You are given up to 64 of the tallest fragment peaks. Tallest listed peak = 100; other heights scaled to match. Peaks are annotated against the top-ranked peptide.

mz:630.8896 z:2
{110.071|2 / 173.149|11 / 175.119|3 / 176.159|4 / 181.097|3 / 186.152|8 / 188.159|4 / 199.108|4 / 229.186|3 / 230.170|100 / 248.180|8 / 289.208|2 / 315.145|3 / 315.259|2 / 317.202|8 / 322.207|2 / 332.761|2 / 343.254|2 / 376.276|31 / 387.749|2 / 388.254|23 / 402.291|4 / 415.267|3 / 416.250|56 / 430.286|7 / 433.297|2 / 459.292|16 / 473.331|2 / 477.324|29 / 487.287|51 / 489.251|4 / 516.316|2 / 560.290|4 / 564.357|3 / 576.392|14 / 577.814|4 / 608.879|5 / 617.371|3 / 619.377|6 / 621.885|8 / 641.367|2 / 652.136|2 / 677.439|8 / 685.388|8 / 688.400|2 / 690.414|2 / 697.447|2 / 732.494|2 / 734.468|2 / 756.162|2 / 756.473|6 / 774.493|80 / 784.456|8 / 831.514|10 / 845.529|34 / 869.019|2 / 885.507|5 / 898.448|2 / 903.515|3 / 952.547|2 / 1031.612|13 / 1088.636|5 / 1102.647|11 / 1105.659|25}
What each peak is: y1 +K[+229.1629] (376.28), y2 +T (477.32), y3 +V (576.39), y4 +T (677.44), y5 +P (774.49), y5(2+) (387.75), y6 +A (845.53), b1 +[+229.1629]-W (416.25), b2 +A (487.29), b4 +PT (685.39), b5 +V (784.46), b6 +T (885.51), a1 (388.25), a2 (459.29), p-H2O(2+) (621.89), PT-H2O internal (181.10), PT internal (199.11), cleaved tag (230.17)
What it could be:
* [+229.1629]-WAPTVTK[+229.1629] | 99%
Modified residues: a TMT 6/10/11-plex tag on the N-terminus and a TMT 6/10/11-plex tag on K7; Chemical formula: C54[13C]8H99N11[15N]2O14; Precursor error: +0.2 ppm; Intensity explained: 70%; Cleavages seen: 6 of 6; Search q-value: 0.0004; Protein's organism: Canis lupus

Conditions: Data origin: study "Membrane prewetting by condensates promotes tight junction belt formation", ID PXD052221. The specimen is from Canis lupus familiaris. The sample: strain: MDCK-II. The enzyme used for digestion was trypsin. Mass spectrometer used: Orbitrap Fusion Lumos.